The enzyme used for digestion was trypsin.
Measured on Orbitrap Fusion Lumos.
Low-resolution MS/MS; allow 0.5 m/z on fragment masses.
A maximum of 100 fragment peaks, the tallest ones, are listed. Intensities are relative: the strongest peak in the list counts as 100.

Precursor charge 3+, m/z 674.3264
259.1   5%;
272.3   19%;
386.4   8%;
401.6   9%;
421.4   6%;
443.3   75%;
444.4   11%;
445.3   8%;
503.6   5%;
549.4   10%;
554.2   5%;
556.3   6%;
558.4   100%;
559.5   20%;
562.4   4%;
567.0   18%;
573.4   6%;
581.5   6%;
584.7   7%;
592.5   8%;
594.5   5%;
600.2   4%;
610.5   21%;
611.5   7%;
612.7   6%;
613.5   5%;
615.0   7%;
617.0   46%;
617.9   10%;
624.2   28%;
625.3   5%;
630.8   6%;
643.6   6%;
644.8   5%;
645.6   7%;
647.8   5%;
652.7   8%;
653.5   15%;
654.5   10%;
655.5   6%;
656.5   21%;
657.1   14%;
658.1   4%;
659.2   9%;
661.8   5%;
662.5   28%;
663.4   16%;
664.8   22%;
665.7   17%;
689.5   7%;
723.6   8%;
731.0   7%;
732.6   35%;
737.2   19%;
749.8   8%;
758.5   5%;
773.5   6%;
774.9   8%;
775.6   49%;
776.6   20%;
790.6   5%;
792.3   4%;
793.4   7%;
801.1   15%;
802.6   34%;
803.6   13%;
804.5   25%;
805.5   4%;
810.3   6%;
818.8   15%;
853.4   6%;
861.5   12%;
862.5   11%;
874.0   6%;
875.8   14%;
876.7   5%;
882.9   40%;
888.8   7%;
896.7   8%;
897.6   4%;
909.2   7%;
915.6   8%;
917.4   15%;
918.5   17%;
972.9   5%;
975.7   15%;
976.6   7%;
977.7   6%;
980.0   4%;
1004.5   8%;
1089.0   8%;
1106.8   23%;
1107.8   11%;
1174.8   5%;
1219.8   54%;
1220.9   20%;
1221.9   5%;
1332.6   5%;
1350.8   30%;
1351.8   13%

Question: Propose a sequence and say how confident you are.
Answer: DAAYQIISDELMLDGNPR (0.99)

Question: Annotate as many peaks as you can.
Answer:
* 272.3 = y2
* 386.4 = y3
* 443.3 = y4
* 558.4 = y5
* 802.6 = y7
* 915.6 = y8
* 624.2 = y11^2
* 737.2 = y13^2
* 801.1 = y14^2
* 882.9 = y15^2
* 421.4 = b4
* 549.4 = b5
* 662.5 = b6
* 775.6 = b7
* 1106.8 = b10
* 1219.8 = b11
* 610.5 = b11^2
* 1350.8 = b12
* 732.6 = b13^2
* 818.8 = b15^2
* 875.8 = b16^2
* 653.5 = y6-18
* 758.5 = b7-17
* 723.6 = b13-18^2
* 444.4 = y4+i
* 559.5 = y5+i
* 776.6 = b7+i
* 803.6 = y7+i
* 1107.8 = b10+i
* 1220.9 = b11+i
* 1351.8 = b12+i

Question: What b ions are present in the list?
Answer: b4, b5, b6, b7, b10, b11, b12, b13, b15 and b16.

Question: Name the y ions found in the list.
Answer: y2, y3, y4, y5, y7, y8, y11, y13, y14 and y15.

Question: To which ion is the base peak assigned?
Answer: The ion at m/z 558.4 is y5, corresponding to the last 5 residues (DGNPR), charge 1+.

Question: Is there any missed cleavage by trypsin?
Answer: No missed sites.